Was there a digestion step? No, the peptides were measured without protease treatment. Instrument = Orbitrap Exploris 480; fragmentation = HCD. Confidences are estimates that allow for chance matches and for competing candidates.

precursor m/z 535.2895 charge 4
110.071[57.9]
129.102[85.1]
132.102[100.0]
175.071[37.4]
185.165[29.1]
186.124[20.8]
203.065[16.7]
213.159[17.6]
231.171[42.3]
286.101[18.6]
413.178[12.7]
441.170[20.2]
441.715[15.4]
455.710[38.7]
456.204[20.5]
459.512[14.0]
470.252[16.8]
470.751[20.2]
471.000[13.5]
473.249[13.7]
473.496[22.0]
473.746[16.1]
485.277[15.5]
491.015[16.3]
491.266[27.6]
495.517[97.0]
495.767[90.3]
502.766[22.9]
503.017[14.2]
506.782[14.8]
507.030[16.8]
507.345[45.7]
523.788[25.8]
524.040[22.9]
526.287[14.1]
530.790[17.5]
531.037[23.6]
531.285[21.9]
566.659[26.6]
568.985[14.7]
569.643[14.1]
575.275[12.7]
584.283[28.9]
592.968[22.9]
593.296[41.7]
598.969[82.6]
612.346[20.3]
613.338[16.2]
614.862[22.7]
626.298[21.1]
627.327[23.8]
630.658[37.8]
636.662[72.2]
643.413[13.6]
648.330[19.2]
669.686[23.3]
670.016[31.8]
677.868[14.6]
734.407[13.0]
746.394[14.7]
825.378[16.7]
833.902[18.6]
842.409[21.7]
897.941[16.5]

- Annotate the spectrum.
  132.10 = y1 +I; 231.17 = y2 +V; 643.41 = y6; 614.86 = y12(2+); 566.66 = y16(3+); 612.35 = y17(3+) +H; 459.51 = y17(4+); 203.07 = b2 +DS; 441.17 = b4 +TH; 626.30 = b6 +GK; 455.71 = b8(2+) +FH; 584.28 = b11(2+) +GTV; 648.33 = b12(2+) +K; 833.90 = b16(2+); 897.94 = b17(2+) +K; 598.97 = b17(3+); 636.66 = b18(3+) +L; 669.69 = b19(3+) +V; 213.16 = y2-H2O; 286.10 = b3-H2O; 575.28 = b11-H2O(2+); 825.38 = b16-NH3(2+); 175.07 = a2; 413.18 = a4; 530.79 = precursor-H2O(4+); 531.04 = precursor-NH3(4+); 186.12 = int GK; 470.25 = int HGKF; 110.07 = imm(H); 531.29 = precursor-NH3(4+) isotope; 670.02 = b19(3+) isotope

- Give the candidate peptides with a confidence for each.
  1. DSTHGKFHGTVKAENGKLVI [confident, 99%]